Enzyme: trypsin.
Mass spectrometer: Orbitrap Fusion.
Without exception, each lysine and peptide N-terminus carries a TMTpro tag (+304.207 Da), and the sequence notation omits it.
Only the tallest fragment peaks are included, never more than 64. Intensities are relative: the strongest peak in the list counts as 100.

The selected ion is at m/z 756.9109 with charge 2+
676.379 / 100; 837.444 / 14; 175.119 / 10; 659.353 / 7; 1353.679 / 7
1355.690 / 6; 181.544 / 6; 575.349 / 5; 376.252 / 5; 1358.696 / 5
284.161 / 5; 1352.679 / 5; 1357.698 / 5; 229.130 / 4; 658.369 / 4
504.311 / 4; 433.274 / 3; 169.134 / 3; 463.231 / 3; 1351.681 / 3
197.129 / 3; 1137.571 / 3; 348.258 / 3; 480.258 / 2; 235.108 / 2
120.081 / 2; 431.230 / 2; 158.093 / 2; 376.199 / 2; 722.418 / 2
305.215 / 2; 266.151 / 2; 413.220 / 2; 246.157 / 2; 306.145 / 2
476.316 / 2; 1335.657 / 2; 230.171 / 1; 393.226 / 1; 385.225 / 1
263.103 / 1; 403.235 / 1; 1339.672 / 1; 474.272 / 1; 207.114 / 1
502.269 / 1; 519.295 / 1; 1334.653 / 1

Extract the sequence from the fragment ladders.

With m/z 756.9109 and charge 2+, the precursor has a neutral mass of 1511.807 Da.

The y series goes from the C-terminus, and its starting value is water plus a proton (19.018):
y1 175.119: +156.101 = R
y2 246.157: +71.038 = A
y3 393.226: +147.069 = F
y4 480.258: +87.032 = S
y6 676.379: +196.121 = possibly P + V (order not shown)
y 1137.571: +461.192 = an unread stretch
Whole peptide (MH+) minus the last y ion: 375.24 = A with the terminal +304.21

b series (read from the N-terminus; start 1.007, a proton):
b1 376.252: +375.245 = A with the terminal +304.21
b2 433.274: +57.022 = G
b3 504.311: +71.037 = A
b4 575.349: +71.038 = A
b5 722.418: +147.069 = F
b6 837.444: +115.026 = D

Together the steps give AGAAFD(196.121 Da)SFAR, with each open stretch written as its mass.

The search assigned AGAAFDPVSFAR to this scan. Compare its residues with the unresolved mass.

Gap 196.121 -> PV (196.121)
The whole peptide comes to 1511.806 Da, against 1511.807 measured.

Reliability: 0.99
Assigned peaks: y6 at 676.379, b6 at 837.444, y1 at 175.119, y6-NH3 at 659.353, b4 at 575.349, b1 at 376.252, int(PVS) at 284.161, y2-NH3 at 229.130, y6-H2O at 658.369, b3 at 504.311, b2 at 433.274, int(PV-CO) at 169.134, y4-NH3 at 463.231, int(PV) at 197.129, y11 at 1137.571, a1 at 348.258, y4 at 480.258, int(SF) at 235.108, imm(F) at 120.081, int(PVSF) at 431.230, y1-NH3 at 158.093, y3-NH3 at 376.199, b5 at 722.418, intact tag at 305.215, int(PVS-H2O) at 266.151, y2 at 246.157, int(SFA) at 306.145, a3 at 476.316, y3 at 393.226, int(FD) at 263.103, int(SF-CO) at 207.114, int(PVSFA) at 502.269